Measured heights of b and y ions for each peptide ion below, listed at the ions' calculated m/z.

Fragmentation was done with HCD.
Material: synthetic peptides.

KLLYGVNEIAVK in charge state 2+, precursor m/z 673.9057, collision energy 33
147.113 : 44% = y1; 242.186 : 20% = b2; 246.181 : 30% = y2;
317.218 : 37% = y3; 355.270 : 35% = b3; 430.302 : 28% = y4;
459.258 : 13% = b8 2+; 518.334 : 20% = b4; 559.345 : 9% = y5;
575.355 : 4% = b5; 673.388 : 41% = y6; 772.456 : 9% = y7;
788.466 : 6% = b7; 829.478 : 81% = y8; 917.509 : 46% = b8;
992.541 : 100% = y9; 1030.593 : 17% = b9; 1101.630 : 33% = b10;
1105.625 : 93% = y10; 1200.699 : 9% = b11; 1218.709 : 35% = y11

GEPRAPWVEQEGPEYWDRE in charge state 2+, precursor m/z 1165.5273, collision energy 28
304.162 : 15% = y2; 440.225 : 3% = b4; 511.262 : 2% = b5;
768.331 : 4% = y5; 1022.505 : 3% = b9; 1051.448 : 8% = y8;
1072.495 : 100% = y17 2+; 1092.001 : 4% = b18 2+; 1279.607 : 5% = b11;
1308.549 : 3% = y10; 1562.723 : 1% = b14; 1819.792 : 2% = y14

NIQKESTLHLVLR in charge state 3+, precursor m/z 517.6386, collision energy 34
175.119 : 28% = y1; 228.134 : 32% = b2; 288.203 : 17% = y2;
319.211 : 80% = y5 2+; 356.193 : 10% = b3; 375.753 : 9% = y6 2+;
387.271 : 54% = y3; 426.277 : 6% = y7 2+; 469.793 : 20% = y8 2+;
500.355 : 100% = y4; 526.280 : 12% = b9 2+; 534.314 : 26% = y9 2+;
582.822 : 4% = b10 2+; 598.362 : 60% = y10 2+; 613.330 : 4% = b5;
632.356 : 2% = b11 2+; 637.414 : 55% = y5; 662.391 : 26% = y11 2+;
700.362 : 2% = b6; 718.933 : 3% = y12 2+; 750.498 : 10% = y6;
801.410 : 3% = b7; 851.546 : 6% = y7; 914.494 : 5% = b8;
938.578 : 18% = y8; 1067.621 : 20% = y9; 1195.716 : 1% = y10

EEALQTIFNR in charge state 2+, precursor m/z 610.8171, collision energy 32
175.119 : 11% = y1; 259.092 : 32% = b2; 289.162 : 9% = y2;
330.130 : 32% = b3; 389.714 : 1% = y6 2+; 436.230 : 41% = y3;
443.214 : 3% = b4; 549.314 : 31% = y4; 571.272 : 2% = b5;
650.362 : 95% = y5; 778.421 : 100% = y6; 891.505 : 34% = y7;
962.542 : 40% = y8; 1091.584 : 2% = y9

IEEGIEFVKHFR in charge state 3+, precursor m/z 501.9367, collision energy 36
175.119 : 32% = y1; 230.127 : 3% = y3 2+; 243.134 : 51% = b2;
294.174 : 6% = y4 2+; 322.187 : 36% = y2; 343.708 : 5% = y5 2+;
417.243 : 22% = y6 2+; 429.198 : 10% = b4; 459.246 : 86% = y3;
481.764 : 26% = y7 2+; 538.306 : 9% = y8 2+; 566.817 : 30% = y9 2+;
587.341 : 100% = y4; 631.338 : 21% = y10 2+; 686.410 : 65% = y5;
695.859 : 11% = y11 2+; 833.478 : 86% = y6; 962.521 : 87% = y7;
1075.605 : 6% = y8; 1132.626 : 18% = y9

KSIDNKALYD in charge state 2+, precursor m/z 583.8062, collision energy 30
134.045 : 17% = y1; 216.134 : 14% = b2; 297.108 : 100% = y2;
329.218 : 10% = b3; 379.214 : 7% = b7 2+; 435.756 : 21% = b8 2+;
444.245 : 17% = b4; 517.287 : 45% = b9 2+; 558.288 : 7% = b5;
609.324 : 7% = y5; 686.383 : 17% = b6; 723.367 : 17% = y6;
757.420 : 21% = b7; 838.394 : 14% = y7; 870.504 : 66% = b8;
951.478 : 14% = y8; 1038.510 : 34% = y9